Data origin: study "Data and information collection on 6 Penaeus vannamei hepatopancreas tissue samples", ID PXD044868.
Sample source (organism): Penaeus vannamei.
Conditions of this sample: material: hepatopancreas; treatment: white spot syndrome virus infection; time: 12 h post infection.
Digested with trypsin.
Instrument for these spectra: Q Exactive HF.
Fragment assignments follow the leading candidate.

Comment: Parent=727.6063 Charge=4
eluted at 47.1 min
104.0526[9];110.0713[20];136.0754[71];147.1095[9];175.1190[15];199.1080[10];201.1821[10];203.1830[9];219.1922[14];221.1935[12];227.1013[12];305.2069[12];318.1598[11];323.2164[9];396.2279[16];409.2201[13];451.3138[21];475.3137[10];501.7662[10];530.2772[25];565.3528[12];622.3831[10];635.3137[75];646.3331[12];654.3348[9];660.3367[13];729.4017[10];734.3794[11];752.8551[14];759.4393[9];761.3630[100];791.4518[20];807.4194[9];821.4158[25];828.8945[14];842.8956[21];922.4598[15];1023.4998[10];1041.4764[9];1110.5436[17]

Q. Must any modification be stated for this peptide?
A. Modified: yes (an iTRAQ 8-plex tag on the N-terminus).

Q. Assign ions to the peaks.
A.
m/z 175.12: y1
m/z 409.22: y3
m/z 635.31: y5
m/z 318.16: y5^2
m/z 734.38: y6
m/z 821.42: y7
m/z 922.46: y8
m/z 1023.50: y9
m/z 1110.54: y10
m/z 475.31: b2
m/z 622.38: b3
m/z 759.44: b4
m/z 501.77: b6^2
m/z 530.28: b7^2
m/z 660.34: b9^2
m/z 761.36: b11^2
m/z 842.90: b12^2
m/z 752.86: b11-NH3^2
m/z 199.11: int. PE-CO
m/z 227.10: int. PE
m/z 110.07: imm H
m/z 136.08: imm Y

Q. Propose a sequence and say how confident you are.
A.
1) (itraq8)-GIFHNEGPYSDYISTTSVPEFSR (very high)

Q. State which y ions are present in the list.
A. y1, y3, y5, y6, y7, y8, y9 and y10.

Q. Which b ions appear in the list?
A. b2, b3, b4, b6, b7, b9, b11 and b12.

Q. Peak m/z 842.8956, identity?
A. The ion observed at m/z 842.8956 is b12^2. It represents the first 12 residues (GIFHNEGPYSDY), charge 2+.

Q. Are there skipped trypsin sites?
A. No missed cleavages.